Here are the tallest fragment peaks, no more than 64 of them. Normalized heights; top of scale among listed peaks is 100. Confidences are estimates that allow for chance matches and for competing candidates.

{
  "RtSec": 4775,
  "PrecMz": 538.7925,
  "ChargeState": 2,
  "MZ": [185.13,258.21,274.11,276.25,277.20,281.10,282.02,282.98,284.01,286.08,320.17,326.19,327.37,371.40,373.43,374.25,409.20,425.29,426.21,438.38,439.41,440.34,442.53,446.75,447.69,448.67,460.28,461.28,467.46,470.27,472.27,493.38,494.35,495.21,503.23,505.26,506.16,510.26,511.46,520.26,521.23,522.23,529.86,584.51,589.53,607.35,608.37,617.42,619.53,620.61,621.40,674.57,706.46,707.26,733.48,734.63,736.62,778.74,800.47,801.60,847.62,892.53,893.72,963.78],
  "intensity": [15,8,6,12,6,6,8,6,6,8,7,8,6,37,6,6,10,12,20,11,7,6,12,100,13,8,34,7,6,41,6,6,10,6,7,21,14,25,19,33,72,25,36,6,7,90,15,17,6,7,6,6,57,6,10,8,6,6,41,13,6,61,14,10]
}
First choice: LAWVFPSEK, 99%
Elemental formula: C53H77N11O13; Monoisotopic mass: 1075.5702 Da; Intensity explained: 49%; From protein: PrkA AAA domain-containing protein (MXAN_4046, Q1D548); Protein positions: 147-155; Neutral mass: 1075.570 Da
Assignments:
185.13  b2
258.21  y2-H2O
276.25  y2
371.40  b3
446.75  y7^2
460.28  y4
461.28  y4 M+1
470.27  b4
529.86  parent-H2O^2
607.35  y5
608.37  y5 M+1
617.42  b5
706.46  y6
707.26  y6 M+1
892.53  y7
893.72  y7 M+1

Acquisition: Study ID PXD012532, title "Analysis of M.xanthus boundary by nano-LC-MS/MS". The sample analysed here came from Myxococcus xanthus DK 1622. Conditions of this sample: strain: DK1622; material: colony cells from interaction zone; medium: CTT agar (1.5%); pairing: wild type with wild type (non-boundary); genotype: wild type. The proteins were cleaved with trypsin. Fragmentation by CID; spectra measured on LTQ Orbitrap Velos. Fragments were measured at unit resolution, so match them within 0.5 m/z.